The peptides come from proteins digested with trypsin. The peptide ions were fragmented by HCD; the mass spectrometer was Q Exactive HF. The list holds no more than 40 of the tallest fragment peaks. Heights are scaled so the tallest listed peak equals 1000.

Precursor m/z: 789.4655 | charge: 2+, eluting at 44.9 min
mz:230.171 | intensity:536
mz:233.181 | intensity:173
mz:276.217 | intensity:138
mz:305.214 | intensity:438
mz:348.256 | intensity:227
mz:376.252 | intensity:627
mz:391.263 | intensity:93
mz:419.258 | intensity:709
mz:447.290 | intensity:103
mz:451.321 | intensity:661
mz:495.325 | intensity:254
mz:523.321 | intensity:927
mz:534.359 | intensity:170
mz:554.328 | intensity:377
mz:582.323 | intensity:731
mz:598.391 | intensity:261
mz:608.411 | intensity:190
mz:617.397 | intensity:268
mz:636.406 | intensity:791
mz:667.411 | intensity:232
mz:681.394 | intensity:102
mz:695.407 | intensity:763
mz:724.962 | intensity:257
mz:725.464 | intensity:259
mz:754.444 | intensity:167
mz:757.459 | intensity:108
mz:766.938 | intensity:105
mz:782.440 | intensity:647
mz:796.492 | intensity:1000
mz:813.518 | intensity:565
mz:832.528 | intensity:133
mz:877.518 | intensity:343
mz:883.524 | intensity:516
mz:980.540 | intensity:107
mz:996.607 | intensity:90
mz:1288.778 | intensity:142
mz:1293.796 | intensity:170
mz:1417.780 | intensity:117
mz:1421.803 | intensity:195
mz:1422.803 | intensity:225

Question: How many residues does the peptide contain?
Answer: It has 8 residues.

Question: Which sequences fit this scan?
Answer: [TMTpro]-NYLSPTFK[TMTpro] [high, 99%]

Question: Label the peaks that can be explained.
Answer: y1 = 451.32, y2 = 598.39, y4 = 796.49, y5 = 883.52, y6 = 996.61, b1 = 419.26, b2 = 582.32, b3 = 695.41, b4 = 782.44, b6 = 980.54, a1 = 391.26, a2 = 554.33, a3 = 667.41, a4 = 754.44, tag ion = 305.21

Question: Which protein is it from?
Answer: UDP-glucose:glycoprotein glucosyltransferase 1 (Uggt1, Q6P5E4), residues 1293 to 1300 (not unique: other genes encoding it, 1).

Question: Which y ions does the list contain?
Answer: y1, y2, y4, y5 and y6.